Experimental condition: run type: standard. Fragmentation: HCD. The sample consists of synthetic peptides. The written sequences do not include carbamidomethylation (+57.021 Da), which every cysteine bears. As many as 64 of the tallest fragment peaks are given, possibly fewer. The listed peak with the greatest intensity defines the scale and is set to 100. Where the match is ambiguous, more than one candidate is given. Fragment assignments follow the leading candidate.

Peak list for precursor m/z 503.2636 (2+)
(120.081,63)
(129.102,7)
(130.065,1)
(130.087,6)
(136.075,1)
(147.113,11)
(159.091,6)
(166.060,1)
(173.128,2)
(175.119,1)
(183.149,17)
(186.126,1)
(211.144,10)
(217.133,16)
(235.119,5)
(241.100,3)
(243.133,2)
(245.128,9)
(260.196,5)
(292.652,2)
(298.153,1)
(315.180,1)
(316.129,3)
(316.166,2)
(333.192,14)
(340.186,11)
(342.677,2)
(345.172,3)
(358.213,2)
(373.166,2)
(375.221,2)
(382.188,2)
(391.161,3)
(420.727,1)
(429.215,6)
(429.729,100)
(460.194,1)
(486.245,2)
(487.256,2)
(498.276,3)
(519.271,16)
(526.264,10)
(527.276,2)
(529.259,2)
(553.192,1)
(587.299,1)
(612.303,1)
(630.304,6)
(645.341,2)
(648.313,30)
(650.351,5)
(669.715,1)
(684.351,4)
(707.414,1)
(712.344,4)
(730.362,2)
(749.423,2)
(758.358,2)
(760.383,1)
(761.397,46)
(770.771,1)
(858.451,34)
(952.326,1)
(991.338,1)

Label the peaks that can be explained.
120.081  imm F
129.102  y1-H2O
130.087  y1-NH3
147.113  y1
159.091  imm W
183.149  int(PL-CO)
211.144  int(PL)
217.133  a2
243.133  int(LE)
245.128  b2
315.180  y2-H2O
316.129  int(EW)
316.166  y2-NH3
333.192  y2
340.186  int(PLE)
345.172  int(WW-CO)
358.213  b3
373.166  int(WW)
420.727  y6-H2O++
429.215  int(LEW)
429.729  y6++
487.256  b4
519.271  y3
526.264  int(PLEW)
630.304  y4-H2O
648.313  y4
712.344  int(PLEWW)
761.397  y5
858.451  y6

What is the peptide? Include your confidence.
FPLEWWK
Certainty: 99%

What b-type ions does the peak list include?
b2, b3 and b4.

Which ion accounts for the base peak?
That's y6++ at m/z 429.729, in other words the last 6 residues (PLEWWK), charge 2+.

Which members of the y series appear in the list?
y1, y2, y3, y4, y5 and y6.